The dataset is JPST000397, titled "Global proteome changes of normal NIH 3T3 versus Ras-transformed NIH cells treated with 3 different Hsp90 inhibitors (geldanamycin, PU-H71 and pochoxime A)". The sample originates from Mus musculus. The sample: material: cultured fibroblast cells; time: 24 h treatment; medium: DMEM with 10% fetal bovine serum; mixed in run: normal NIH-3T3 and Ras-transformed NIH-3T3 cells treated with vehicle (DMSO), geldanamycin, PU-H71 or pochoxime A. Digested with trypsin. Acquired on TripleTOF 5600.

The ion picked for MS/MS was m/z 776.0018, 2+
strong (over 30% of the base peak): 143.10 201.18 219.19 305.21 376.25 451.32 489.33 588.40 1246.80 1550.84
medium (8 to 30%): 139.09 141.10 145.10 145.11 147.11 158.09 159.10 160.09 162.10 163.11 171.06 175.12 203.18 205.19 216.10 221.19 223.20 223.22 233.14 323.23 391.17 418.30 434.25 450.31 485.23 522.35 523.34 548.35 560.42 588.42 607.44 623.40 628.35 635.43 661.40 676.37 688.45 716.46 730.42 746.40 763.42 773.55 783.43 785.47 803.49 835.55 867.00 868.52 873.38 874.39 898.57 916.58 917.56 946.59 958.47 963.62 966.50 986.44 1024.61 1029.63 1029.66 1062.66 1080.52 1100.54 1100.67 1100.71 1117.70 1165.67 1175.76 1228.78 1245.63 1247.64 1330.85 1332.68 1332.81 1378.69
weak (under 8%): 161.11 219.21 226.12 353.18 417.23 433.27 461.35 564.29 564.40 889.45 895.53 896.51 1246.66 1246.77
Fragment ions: 451.32 y1 +K(+304.21), 522.35 y2 +A, 635.43 y3 +L, 835.55 y5 +SL, 963.62 y6 +Q, 1062.66 y7 +V, 1175.76 y8 +L, 376.25 b1 +(+304.21)-A, 489.33 b2 +L, 588.40 b3 +V, 716.46 b4 +Q, 803.49 b5 +S, 916.58 b6 +L, 1029.66 b7 +L, 1100.71 b8 +A, 946.59 y6-17, 523.34 y7-17^2, 785.47 b5-18, 898.57 b6-18, 461.35 a2, 560.42 a3, 305.21 intact tag
Candidate peptides: {"(+304.21)-ALVQSLLAK(+304.21)": "99%"}
Modifications: an iTRAQ 8-plex tag on the N-terminus and an iTRAQ 8-plex tag on K9
Molecular formula: C57[13C]14H127N17[15N]2O18
Intensity explained: 36%
Cleavages seen: 8 of 8
Organism: Mus musculus
Measured neutral mass: 1549.989 Da
Order not shown by the fragments: none